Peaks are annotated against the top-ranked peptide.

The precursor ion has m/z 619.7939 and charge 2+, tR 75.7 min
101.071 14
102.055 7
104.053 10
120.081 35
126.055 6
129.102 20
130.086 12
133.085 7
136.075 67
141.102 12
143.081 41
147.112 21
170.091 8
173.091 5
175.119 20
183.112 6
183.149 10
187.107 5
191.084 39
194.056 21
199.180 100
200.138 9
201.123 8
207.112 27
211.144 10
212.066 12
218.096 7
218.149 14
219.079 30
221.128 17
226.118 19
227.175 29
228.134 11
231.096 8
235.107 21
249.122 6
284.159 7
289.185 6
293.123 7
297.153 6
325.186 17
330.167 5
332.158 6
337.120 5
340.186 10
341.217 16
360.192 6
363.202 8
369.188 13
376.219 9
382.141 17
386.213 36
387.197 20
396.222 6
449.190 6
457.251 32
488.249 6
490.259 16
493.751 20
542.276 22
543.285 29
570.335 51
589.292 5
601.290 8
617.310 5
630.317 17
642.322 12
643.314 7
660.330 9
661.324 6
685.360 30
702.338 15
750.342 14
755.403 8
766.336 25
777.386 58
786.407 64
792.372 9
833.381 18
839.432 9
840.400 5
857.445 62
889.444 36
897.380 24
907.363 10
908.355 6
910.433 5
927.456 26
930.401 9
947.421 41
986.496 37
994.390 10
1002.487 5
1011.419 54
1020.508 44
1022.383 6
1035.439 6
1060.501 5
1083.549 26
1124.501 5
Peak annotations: 104.053 is imm M; 136.075 is imm Y; 175.119 is y1; 191.084 is a2; 219.079 is b2; 330.167 is internal TDL; 369.188 is y3-NH3; 382.141 is b3; 386.213 is y3; 396.222 is internal LAPN; 457.251 is y4; 570.335 is y5; 685.360 is y6; 786.407 is y7; 839.432 is y8-H2O; 857.445 is y8; 1020.508 is y9
Best match: SMYATDLAPNR
Confidence in the match: 0.99
Modifications: none; Formula: C52H83N15O18S; Bond coverage: 8 of 10; From protein: VWFA domain-containing protein (VC_A0171, Q9KMZ5); Position in protein: 96-106; Organism: Vibrio cholerae; Measured neutral mass: 1237.573 Da; Residues whose order the peaks leave open: S1-M2, P9-N10

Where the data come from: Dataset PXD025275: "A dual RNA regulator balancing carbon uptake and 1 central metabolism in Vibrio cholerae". The analysed material came from Vibrio cholerae O1 biovar El Tor str. N16961. Conditions of this sample: material: cell lysate immunoprecipitate; genotype: wild type with SPA-tagged vcdP over-expression plasmid; treatment: anti-FLAG pull-down; medium: LB; time: mid-log phase. Proteins were digested with trypsin. Run on Q Exactive Plus, fragmented with HCD.